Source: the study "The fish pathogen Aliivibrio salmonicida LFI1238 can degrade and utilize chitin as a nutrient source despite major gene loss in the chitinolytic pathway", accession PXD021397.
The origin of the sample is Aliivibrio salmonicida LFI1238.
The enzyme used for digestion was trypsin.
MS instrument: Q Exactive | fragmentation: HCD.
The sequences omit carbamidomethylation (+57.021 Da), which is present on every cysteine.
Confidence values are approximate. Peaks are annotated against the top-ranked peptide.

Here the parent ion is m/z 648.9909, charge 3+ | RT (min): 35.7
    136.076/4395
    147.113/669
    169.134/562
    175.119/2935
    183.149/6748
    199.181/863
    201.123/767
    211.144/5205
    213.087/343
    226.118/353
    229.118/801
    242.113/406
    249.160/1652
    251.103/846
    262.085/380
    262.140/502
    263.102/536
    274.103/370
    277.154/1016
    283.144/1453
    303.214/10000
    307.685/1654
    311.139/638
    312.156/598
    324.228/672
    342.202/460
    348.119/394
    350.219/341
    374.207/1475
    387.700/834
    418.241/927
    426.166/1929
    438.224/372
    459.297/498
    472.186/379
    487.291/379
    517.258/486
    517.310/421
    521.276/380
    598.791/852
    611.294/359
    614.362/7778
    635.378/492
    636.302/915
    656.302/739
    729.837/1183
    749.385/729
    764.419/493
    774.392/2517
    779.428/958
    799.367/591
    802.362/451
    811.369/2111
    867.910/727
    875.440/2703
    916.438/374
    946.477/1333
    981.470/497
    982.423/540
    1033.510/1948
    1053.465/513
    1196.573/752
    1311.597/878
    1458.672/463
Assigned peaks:
* 303.214 = y2
* 614.362 = y5
* 183.149 = a2
* 211.144 = b2
* 136.076 = imm(Y)
* 175.119 = y1
* 875.440 = y7
* 774.392 = y6
* 811.369 = y13^2
* 1033.510 = y9
* 426.166 = YFD internal
* 307.685 = y5^2
* 249.160 = IY-CO internal
* 374.207 = PIY internal
* 283.144 = YF-CO internal
* 946.477 = y8
* 729.837 = y12^2
* 277.154 = IY internal
* 418.241 = y3
* 636.302 = PIYFD internal
* 1311.597 = y11
* 598.791 = y10^2
* 251.103 = YS internal
* 387.700 = y6^2
* 1196.573 = y10
* 656.302 = y11^2
* 749.385 = b6
* 867.910 = y14^2
* 324.228 = b3
* 311.139 = YF internal
* 312.156 = PVD internal
* 799.367 = PIYFDY internal
* 263.102 = FD internal
* 459.297 = a4
* 981.470 = b8-H2O
* 517.258 = y9^2
* 1458.672 = y12
* 802.362 = y13-H2O^2
* 517.310 = y4
* 521.276 = PIYF internal
* 262.085 = TC internal
* 472.186 = CPVD internal
* 487.291 = b4
* 916.438 = y15^2
* 438.224 = y7^2
* 611.294 = y15^3
First choice: LPIYFDYSATCPVDKR
Match confidence: 99%
Modified residues: only the fixed ones; Formula: C89H133N21O26S; Monoisotopic mass: 1943.9451 Da; Bond coverage: 15 of 15; Taxon: Aliivibrio salmonicida; Precursor neutral mass: 1943.951 Da; Stretches of unproven order: none